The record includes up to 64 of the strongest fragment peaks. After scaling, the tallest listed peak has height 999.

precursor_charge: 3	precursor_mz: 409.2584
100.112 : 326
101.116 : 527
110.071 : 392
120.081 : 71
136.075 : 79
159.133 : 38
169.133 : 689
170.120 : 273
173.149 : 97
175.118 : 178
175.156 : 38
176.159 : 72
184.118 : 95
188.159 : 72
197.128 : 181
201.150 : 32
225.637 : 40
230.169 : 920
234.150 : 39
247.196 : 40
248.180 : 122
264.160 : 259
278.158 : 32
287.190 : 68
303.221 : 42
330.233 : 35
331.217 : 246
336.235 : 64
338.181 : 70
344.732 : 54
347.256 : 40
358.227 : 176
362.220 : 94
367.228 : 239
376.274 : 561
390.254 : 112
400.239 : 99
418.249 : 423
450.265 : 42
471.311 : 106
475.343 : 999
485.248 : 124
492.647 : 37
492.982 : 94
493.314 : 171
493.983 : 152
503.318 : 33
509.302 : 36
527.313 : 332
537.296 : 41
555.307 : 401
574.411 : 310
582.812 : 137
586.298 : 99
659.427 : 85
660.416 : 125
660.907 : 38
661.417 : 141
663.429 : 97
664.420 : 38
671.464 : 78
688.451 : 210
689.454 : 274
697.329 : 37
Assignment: [TMT6plex]-TSHPVVK[TMT6plex]
Probability correct: 99%
PTMs: a TMT 6/10/11-plex tag on the N-terminus and a TMT 6/10/11-plex tag on K7
Elemental formula: C50[13C]8H98N12[15N]2O14
Calculated mass: 1224.7596 Da
Mass error: -5.1 ppm
Bonds covered: 6 of 6
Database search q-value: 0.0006
From protein: Integrator complex subunit 6 (Ints6, Q6PCM2)
Neutral mass: 1224.753 Da
Residues whose order the peaks leave open: none
Fragment ions:
ion	m/z
immonium H	110.071
whole tag	230.169
b3++	278.158
a1	303.221
b1	331.217
y4++	336.235
y1	376.274
a2	390.254
b2-H2O	400.239
b2	418.249
y2	475.343
a3	527.313
b3-H2O	537.296
b3	555.307
y3	574.411
y4	671.464

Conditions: The biological material was derived from Mus musculus. Proteins were proteolysed with trypsin. Instrument: Q Exactive Plus, HCD.